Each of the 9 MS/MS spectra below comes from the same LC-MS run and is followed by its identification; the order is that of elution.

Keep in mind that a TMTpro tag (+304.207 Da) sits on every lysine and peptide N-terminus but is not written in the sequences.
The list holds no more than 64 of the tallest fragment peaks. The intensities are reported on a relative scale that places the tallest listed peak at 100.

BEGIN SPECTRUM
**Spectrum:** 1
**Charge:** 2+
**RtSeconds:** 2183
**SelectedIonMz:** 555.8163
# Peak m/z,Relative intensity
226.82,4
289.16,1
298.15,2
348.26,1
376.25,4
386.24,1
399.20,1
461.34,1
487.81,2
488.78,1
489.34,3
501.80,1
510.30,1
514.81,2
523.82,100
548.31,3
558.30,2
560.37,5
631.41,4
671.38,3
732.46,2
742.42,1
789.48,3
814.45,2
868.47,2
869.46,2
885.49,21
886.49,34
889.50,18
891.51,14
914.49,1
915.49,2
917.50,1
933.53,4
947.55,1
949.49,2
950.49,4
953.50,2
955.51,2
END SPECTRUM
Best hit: ALAATGM[+15.9949]R, fairly confident
Ions assigned:
a1: 348.26
b1: 376.25
a2: 461.34
b2: 489.34
precursor-CH4SO++: 523.82
y6-CH4SO: 558.30
b3: 560.37
b4: 631.41
y7-CH4SO: 671.38
b5: 732.46
b6: 789.48

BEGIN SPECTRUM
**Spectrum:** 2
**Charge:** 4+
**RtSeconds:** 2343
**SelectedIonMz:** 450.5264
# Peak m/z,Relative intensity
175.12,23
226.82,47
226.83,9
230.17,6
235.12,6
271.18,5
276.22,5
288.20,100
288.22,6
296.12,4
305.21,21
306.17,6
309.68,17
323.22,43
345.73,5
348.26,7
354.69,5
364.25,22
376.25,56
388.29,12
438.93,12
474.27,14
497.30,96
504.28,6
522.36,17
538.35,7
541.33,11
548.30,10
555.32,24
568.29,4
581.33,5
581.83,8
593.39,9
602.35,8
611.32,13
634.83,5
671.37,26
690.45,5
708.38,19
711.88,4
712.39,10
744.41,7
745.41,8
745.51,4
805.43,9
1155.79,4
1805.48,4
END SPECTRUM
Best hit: ADGEKPAAK, confident
Ions assigned:
tag ion: 305.21
y4++: 345.73
a1: 348.26
b1: 376.25
y2: 522.36
b3: 548.30
b5++: 555.32
y3: 593.39
y4: 690.45

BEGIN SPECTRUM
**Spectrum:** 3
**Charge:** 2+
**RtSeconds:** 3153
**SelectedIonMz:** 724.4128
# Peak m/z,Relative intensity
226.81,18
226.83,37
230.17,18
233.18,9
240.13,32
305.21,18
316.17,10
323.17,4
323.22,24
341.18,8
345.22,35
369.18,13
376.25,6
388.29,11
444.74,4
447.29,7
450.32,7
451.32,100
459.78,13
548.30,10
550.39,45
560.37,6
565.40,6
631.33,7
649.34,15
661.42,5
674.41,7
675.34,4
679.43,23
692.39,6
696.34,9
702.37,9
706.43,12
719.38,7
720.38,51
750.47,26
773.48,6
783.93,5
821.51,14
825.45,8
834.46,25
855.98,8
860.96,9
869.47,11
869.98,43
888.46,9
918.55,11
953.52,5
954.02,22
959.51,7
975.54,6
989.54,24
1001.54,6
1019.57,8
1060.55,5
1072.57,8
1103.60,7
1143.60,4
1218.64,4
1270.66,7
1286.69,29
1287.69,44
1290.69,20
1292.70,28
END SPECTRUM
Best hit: AAINVGGTDGIR, fairly confident
Ions assigned:
tag ion: 305.21
y3: 345.22
b1: 376.25
y9++: 444.74
b2: 447.29
b3: 560.37
b4: 674.41
y7: 675.34
b5: 773.48
y9: 888.46
y10: 1001.54
y11: 1072.57
b9: 1103.60
b10-NH3: 1143.60

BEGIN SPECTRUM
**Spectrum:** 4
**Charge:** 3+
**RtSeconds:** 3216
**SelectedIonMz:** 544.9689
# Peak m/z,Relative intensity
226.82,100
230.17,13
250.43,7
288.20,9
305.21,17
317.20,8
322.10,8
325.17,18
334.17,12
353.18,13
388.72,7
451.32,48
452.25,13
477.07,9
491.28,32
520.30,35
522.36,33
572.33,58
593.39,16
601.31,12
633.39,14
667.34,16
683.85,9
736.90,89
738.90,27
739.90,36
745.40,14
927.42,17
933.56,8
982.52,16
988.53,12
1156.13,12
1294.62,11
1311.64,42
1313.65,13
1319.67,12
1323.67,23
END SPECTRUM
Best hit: M[+15.9949]TNMELAAK, confident
Ions assigned:
tag ion: 305.21
y1: 451.32
b1: 452.25
y2: 522.36
y3: 593.39
b3: 667.34
b5: 927.42

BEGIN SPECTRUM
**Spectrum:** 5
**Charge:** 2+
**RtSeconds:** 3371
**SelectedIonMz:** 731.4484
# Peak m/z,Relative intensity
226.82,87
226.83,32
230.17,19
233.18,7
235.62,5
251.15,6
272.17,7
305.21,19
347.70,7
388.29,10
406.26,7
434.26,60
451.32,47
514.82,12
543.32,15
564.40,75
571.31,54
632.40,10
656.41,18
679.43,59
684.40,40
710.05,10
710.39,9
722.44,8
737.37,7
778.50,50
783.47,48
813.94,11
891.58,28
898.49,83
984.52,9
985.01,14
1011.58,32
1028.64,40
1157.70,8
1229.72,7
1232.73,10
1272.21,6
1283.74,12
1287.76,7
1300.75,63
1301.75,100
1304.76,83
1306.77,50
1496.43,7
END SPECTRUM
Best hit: EHLVDLK, confident
Ions assigned:
internal-HL: 251.15
tag ion: 305.21
a1: 406.26
b1: 434.26
y1: 451.32
y6++: 514.82
a2: 543.32
y2: 564.40
b2: 571.31
a3: 656.41
y3: 679.43
b3: 684.40
precursor-H2O++: 722.44
y4: 778.50
b4: 783.47
y5: 891.58
b5: 898.49
b6: 1011.58
y6: 1028.64

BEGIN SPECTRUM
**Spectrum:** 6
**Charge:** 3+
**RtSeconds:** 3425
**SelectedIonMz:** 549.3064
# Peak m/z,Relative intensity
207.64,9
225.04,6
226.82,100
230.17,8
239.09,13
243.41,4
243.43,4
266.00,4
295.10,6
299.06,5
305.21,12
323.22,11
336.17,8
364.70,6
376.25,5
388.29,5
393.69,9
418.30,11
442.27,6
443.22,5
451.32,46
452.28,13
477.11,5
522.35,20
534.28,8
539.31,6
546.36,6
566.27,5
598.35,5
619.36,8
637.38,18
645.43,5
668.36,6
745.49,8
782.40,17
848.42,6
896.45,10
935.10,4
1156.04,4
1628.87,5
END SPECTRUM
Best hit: FSENNLDAK, confident
Ions assigned:
tag ion: 305.21
y1: 451.32
b1: 452.28
y2: 522.35
b2: 539.31
y3: 637.38
b3: 668.36
b4: 782.40
b5: 896.45

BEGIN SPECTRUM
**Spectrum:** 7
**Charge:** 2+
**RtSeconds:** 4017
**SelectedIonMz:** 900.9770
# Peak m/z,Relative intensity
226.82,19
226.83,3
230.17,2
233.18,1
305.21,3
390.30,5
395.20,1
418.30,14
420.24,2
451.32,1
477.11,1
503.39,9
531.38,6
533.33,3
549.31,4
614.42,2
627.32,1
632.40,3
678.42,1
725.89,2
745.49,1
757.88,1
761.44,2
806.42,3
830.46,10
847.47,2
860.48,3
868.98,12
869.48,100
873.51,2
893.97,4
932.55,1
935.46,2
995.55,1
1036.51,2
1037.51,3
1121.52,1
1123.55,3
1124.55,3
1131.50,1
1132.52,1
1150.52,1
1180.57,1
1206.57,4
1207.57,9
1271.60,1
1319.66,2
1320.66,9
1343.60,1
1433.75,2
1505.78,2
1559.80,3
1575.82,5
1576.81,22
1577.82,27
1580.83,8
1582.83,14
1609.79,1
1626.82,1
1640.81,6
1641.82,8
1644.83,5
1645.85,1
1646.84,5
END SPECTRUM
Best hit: LIM[+15.9949]STEQENFIR, fairly confident
Ions assigned:
tag ion: 305.21
a1: 390.30
y6-NH3++: 395.20
b1: 418.30
a2: 503.39
b2: 531.38
y4: 549.31
b3-CH4SO: 614.42
b3: 678.42
y6: 806.42
precursor-CH4SO++: 868.98
y7: 935.46
b6: 995.55
y8: 1036.51
y8 M+1: 1037.51
y9: 1123.55
y9 M+1: 1124.55
y10-CH4SO: 1206.57
y11-CH4SO: 1319.66
b11-NH3: 1609.79
b11: 1626.82

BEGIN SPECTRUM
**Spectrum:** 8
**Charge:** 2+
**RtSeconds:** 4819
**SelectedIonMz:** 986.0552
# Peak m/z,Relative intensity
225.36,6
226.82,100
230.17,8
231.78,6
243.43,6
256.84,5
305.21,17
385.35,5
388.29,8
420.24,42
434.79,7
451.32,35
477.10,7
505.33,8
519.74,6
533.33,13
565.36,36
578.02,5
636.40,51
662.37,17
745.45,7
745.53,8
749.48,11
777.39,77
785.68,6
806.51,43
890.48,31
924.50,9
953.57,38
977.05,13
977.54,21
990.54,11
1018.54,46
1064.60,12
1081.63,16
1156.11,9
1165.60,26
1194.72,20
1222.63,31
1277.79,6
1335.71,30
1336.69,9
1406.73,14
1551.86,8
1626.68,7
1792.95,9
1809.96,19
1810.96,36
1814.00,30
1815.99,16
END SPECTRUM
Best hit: DLEDLQFGIANK, confident
Ions assigned:
tag ion: 305.21
b1: 420.24
y1: 451.32
a2: 505.33
b2: 533.33
y2: 565.36
y3: 636.40
b3: 662.37
y4: 749.48
b4: 777.39
y5: 806.51
b5: 890.48
y6: 953.57
precursor-H2O++: 977.05
precursor-NH3++: 977.54
a6: 990.54
b6: 1018.54
y7-NH3: 1064.60
y7: 1081.63
b7: 1165.60
y8: 1194.72
b8: 1222.63
b9: 1335.71
b10: 1406.73
y11: 1551.86

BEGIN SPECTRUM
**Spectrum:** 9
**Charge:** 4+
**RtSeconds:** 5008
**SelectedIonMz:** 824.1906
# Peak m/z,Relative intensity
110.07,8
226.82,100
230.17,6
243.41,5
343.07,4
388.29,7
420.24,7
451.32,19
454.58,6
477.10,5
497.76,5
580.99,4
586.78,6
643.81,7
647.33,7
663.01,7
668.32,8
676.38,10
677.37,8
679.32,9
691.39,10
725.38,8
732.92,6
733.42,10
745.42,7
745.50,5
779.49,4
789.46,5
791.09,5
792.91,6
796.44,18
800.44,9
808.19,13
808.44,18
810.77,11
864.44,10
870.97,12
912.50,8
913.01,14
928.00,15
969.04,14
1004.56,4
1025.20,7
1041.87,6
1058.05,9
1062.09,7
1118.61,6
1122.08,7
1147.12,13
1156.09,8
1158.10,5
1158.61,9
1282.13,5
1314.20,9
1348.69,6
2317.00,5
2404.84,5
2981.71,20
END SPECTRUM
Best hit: DM[+15.9949]TPVHGNNAILTIDRDIQEAAFK, confident
Ions assigned:
imm. H: 110.07
b1: 420.24
y1: 451.32
b8++: 586.78
b9++: 643.81
b3: 668.32
b10++: 679.32
y9++: 691.39
y11-H2O++: 796.44
b5-CH4SO: 800.44
precursor-CH4SO++++: 808.19
precursor-CH4SO++++ M+1: 808.44
y19+++: 810.77
b5: 864.44
y13++: 912.50
y13++ M+1: 913.01
y14++: 969.04
y15++: 1004.56
y17++: 1118.61
y18++: 1147.12
b22++: 1348.69

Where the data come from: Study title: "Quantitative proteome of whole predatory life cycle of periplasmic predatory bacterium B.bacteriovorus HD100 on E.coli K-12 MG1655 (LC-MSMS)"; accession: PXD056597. The sample is from Bdellovibrio bacteriovorus HD100. Sample details: strain: HD100 and K-12 MG1655; material: cell pellet; genotype: wild type; medium: Ca/HEPES buffer. enzyme=trypsin. The spectra were recorded on Orbitrap Fusion Lumos.